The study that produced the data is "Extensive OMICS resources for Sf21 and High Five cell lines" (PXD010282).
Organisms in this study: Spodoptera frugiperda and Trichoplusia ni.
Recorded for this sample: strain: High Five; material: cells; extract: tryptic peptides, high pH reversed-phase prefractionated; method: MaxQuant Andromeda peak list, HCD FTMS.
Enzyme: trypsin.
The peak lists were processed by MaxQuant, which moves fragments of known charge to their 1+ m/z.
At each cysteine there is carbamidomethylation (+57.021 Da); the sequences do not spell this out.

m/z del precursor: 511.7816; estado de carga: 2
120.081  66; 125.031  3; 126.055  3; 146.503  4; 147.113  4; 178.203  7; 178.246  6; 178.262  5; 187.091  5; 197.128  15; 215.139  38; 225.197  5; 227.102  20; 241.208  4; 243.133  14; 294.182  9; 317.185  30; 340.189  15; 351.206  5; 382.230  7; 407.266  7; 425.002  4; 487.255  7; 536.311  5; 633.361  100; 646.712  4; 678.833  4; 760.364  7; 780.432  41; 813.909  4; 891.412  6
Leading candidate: ELFPEIFK (confidence 65%); ELFPELFK (confidence 35%)
Precursor neutral mass: 1021.549 Da
Assigned peaks (best match): 120.081: F immonium; 147.113: y1; 215.139: a2; 227.102: int. PE; 243.133: b2; 294.182: y2; 317.185: y5++; 340.189: int. PEI; 407.266: y3; 487.255: b4; 536.311: y4; 633.361: y5; 780.432: y6